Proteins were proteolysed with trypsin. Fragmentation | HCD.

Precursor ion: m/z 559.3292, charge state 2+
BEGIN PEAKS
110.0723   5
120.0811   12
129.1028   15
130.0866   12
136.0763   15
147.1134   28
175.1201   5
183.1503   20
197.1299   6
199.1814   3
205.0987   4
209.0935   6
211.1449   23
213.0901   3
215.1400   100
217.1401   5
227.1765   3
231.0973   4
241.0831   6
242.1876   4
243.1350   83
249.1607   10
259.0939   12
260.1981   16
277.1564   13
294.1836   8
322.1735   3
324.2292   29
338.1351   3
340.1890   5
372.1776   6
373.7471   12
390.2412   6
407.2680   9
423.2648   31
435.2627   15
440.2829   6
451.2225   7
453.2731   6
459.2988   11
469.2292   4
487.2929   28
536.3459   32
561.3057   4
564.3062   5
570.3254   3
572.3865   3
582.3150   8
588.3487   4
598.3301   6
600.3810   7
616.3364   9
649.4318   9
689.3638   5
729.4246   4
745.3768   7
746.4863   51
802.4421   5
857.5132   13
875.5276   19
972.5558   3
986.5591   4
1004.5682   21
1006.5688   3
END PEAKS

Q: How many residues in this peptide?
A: The peptide has 9 residues.

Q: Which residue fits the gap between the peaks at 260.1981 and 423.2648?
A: The gap comes to 163.0667. The residue that fits is tyrosine (Y), residue mass 163.0633.

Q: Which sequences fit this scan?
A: IEEPILYIK
Confidence: almost certain
Other possibilities: n/a

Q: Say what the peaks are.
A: 129.1028 y1-H2O+; 130.0866 y1-NH3+; 136.0763 immonium Y; 147.1134 y1+; 183.1503 int PI-CO; 199.1814 int IL-CO; 211.1449 int PI; 215.1400 a2+; 227.1765 int IL; 231.0973 int EE-CO; 241.0831 int EE-H2O; 242.1876 y2-H2O+; 243.1350 b2+; 249.1607 int LY-CO; 259.0939 int EE; 260.1981 y2+; 277.1564 int LY; 324.2292 int PIL; 340.1890 int EPI; 372.1776 b3+; 373.7471 y6++; 390.2412 int ILY; 423.2648 y3+; 451.2225 b4-H2O+; 453.2731 int EPIL; 469.2292 b4+; 487.2929 int PILY; 536.3459 y4+; 564.3062 b5-H2O+; 582.3150 b5+; 600.3810 int PILYI; 649.4318 y5+; 746.4863 y6+; 857.5132 y7-H2O+; 875.5276 y7+; 986.5591 y8-H2O+; 1004.5682 y8+

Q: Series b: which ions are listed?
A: b2, b3, b4 and b5.

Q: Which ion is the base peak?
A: m/z 215.1400 represents a2+, namely the first 2 residues (IE), charge 1+, minus CO.

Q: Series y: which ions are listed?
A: y1, y2, y3, y4, y5, y6, y7 and y8.

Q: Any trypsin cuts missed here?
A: No, none.